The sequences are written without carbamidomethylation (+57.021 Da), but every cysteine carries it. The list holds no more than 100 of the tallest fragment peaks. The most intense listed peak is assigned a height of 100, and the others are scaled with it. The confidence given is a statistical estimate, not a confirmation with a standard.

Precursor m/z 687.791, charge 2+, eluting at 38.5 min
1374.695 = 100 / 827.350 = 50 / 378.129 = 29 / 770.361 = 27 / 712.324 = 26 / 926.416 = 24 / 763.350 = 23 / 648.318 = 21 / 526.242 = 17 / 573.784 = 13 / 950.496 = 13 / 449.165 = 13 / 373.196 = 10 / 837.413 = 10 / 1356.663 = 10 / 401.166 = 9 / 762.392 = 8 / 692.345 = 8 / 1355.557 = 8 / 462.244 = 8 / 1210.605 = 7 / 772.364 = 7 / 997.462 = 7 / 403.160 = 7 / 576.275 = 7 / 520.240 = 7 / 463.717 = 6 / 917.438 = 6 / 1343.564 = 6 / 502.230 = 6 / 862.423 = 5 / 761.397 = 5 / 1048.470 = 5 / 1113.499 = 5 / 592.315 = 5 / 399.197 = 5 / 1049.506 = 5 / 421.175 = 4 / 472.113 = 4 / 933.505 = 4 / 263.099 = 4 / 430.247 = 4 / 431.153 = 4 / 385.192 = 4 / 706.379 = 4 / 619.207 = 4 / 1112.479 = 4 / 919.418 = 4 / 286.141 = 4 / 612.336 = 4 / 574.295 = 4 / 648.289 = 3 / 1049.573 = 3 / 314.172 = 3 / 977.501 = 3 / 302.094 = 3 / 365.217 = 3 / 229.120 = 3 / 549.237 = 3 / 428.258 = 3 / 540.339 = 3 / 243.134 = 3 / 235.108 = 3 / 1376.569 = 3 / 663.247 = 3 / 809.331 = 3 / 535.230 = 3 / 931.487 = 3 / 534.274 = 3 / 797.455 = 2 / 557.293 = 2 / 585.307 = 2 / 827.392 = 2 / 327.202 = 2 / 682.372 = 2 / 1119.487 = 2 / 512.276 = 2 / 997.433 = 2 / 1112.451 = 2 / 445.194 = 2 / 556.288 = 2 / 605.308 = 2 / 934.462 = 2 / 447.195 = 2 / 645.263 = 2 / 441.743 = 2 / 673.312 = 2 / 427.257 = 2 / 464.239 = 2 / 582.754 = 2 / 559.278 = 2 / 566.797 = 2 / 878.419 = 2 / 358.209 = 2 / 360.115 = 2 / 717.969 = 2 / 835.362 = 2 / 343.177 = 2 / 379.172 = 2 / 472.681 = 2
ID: FDDAVDWGM[Oxidation]FR - 99%
Formula: C62H83N15O19S
Monoisotopic mass: 1373.5710 Da
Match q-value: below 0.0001
Protein's organism: Caulobacter vibrioides
Residues the ladder does not order: F1-D2, G8-R11
Fragment annotation: 235.108 a2 | 263.099 b2 | 286.141 int DAV | 360.115 b3-H2O | 378.129 b3 | 401.166 int DDAV | 431.153 b4-H2O | 449.165 b4 | 462.244 y4-CH4SO | 463.717 y7(2+) | 526.242 y4 | 712.324 y5 | 763.350 y6-CH4SO | 809.331 y6-H2O | 827.350 y6 | 862.423 y7-CH4SO | 926.416 y7 | 997.462 y8 | 1112.479 y9

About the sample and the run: The origin of the sample is Caulobacter vibrioides NA1000. Protease: trypsin. For these measurements the instrument was timsTOF Pro.